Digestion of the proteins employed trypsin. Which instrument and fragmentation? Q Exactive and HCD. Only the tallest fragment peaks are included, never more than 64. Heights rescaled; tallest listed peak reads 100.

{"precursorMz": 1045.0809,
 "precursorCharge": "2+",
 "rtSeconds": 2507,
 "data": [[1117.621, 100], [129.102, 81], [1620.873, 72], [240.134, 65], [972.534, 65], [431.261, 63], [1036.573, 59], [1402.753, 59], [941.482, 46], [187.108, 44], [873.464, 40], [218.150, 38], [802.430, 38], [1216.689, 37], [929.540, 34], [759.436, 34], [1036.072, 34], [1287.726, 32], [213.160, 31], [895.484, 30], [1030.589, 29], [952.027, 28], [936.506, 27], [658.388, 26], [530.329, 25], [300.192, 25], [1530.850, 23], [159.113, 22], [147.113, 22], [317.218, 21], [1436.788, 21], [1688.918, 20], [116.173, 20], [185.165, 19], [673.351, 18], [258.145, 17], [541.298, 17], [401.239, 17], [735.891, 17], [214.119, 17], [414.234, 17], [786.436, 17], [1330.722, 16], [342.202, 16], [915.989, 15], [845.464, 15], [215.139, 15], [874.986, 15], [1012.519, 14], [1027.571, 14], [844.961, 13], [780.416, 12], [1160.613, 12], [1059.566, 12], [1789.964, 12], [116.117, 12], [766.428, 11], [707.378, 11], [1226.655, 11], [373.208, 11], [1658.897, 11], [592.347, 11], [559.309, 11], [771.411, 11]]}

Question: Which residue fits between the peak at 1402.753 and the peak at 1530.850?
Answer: Gap of 128.097 observed, consistent with residue mass 128.095 for lysine (K).

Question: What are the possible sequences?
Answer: SVLTGTKDAVSTGLTGAVNVAK
Estimated probability: 99%

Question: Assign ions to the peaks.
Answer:
129.102 → y1-18
147.113 → y1
159.113 → a2
185.165 → internal-VL-28
187.108 → b2
213.160 → internal-VL
214.119 → internal-VN
215.139 → internal-LT
218.150 → y2
240.134 → internal-AVS-18
258.145 → internal-AVS
300.192 → b3
317.218 → y3
373.208 → internal-LTGT
401.239 → b4
414.234 → y4-17
431.261 → y4
530.329 → y5
541.298 → b6-18
559.309 → b6
658.388 → y7
707.378 → b15-18^2
735.891 → b16-18^2
759.436 → y8
771.411 → b17-18^2
780.416 → b17^2
802.430 → b8
844.961 → y18^2
845.464 → y18^2 iso1
873.464 → b9
895.484 → y19^2
929.540 → y10
936.506 → b20^2
952.027 → y20^2
972.534 → b10
1030.589 → y11
1036.072 → prec-18^2
1036.573 → prec-17^2
1059.566 → b11
1117.621 → y12
1160.613 → b12
1216.689 → y13
1287.726 → y14
1330.722 → b14
1402.753 → y15
1530.850 → y16
1658.897 → b18
1688.918 → y18
1789.964 → y19

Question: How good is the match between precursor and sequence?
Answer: The calculated m/z equals 1045.0786; accordingly, the error equals +2.2 ppm.